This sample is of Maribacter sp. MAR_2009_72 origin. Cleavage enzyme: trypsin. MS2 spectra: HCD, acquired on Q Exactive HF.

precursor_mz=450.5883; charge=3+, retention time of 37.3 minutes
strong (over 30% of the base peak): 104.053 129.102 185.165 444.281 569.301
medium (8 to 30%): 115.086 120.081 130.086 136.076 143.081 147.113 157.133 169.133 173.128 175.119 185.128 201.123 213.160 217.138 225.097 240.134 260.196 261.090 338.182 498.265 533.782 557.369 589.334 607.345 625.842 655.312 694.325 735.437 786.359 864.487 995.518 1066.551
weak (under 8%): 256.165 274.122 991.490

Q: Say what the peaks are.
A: 185.165 = a2 | 129.102 = y1-H2O | 444.281 = y4 | 569.301 = y10^2 | 104.053 = imm(M) | 147.113 = y1 | 607.345 = y5 | 130.086 = y1-NH3 | 201.123 = SL internal | 498.265 = y8^2 | 864.487 = y7 | 735.437 = y6 | 115.086 = AA-CO internal | 136.076 = imm(Y) | 995.518 = y8 | 533.782 = y9^2 | 213.160 = b2 | 185.128 = IA internal | 260.196 = y2 | 173.128 = SL-CO internal | 143.081 = AA internal | 157.133 = IA-CO internal | 625.842 = y11^2 | 261.090 = ME internal | 589.334 = y5-H2O | 1066.551 = y9 | 256.165 = IAA internal | 274.122 = AAM internal

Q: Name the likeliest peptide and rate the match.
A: VIAAMEKYPSLK
Assignment confidence: 0.99
Also possible: none

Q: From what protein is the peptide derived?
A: WD40-like Beta Propeller Repeat (SAMN05192545_0522, A0ABY0U2M6, Maribacter dokdonensis), residues 557 to 568; it is shared, with other genes numbering 2.

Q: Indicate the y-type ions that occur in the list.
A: y1, y2, y4, y5, y6, y7, y8, y9, y10 and y11.